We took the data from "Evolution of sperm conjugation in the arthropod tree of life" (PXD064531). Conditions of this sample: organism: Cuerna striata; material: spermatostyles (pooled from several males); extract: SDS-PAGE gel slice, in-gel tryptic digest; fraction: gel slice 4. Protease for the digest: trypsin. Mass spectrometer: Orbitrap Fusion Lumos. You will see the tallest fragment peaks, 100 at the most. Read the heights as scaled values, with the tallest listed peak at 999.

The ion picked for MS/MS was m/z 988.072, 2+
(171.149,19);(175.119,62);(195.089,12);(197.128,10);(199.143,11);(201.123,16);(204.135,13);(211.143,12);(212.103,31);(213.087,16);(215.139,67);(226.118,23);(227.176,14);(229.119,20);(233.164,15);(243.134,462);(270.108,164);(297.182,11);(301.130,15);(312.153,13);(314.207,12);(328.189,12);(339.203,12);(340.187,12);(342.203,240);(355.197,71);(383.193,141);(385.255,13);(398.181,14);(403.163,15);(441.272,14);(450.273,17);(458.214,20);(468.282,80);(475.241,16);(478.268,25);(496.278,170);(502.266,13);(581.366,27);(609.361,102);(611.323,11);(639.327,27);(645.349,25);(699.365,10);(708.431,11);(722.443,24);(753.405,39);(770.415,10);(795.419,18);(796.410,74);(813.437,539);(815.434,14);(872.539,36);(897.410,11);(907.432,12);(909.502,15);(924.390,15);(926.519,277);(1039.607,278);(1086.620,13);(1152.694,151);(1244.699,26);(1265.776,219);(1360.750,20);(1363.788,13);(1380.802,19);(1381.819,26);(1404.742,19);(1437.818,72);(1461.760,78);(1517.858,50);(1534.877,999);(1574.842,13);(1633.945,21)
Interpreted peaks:
- int(VV-CO), 171.149
- y1, 175.119
- int(VP), 197.128
- int(VV), 199.143
- int(EV-CO), 201.123
- int(IP), 211.143
- a2, 215.139
- int(PAG), 226.118
- int(LL), 227.176
- int(EV), 229.119
- b2, 243.134
- int(PGD), 270.108
- int(YH), 301.130
- a3, 314.207
- int(EVV), 328.189
- int(IPAG), 339.203
- b3, 342.203
- int(PGDL), 383.193
- b4, 441.272
- y3-NH3, 458.214
- y3, 475.241
- int(PGDLL), 496.278
- int(PAGIY), 502.266
- int(PGDLLI), 609.361
- int(PAGIYH), 639.327
- y5, 645.349
- y6-NH3, 699.365
- y7-NH3, 796.410
- y7, 813.437
- y8-NH3, 909.502
- y8, 926.519
- y9, 1039.607
- y10, 1152.694
- y11, 1265.776
- y12, 1380.802
- y13, 1437.818
- y14-NH3, 1517.858
- y14, 1534.877
- y15, 1633.945
Peptide: IEVVPGDLLIIPAGIYHR, 0.99
Modified residues: none
Chemical formula: C93H151N23O24
Calculated monoisotopic mass: 1974.1302 Da
Explained intensity: 85%
Cleavages seen: 13 of 17
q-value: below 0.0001
Measured neutral mass: 1974.129 Da
Residues whose order the peaks leave open: I1-E2, P12-A13, G14-I15, Y16-H17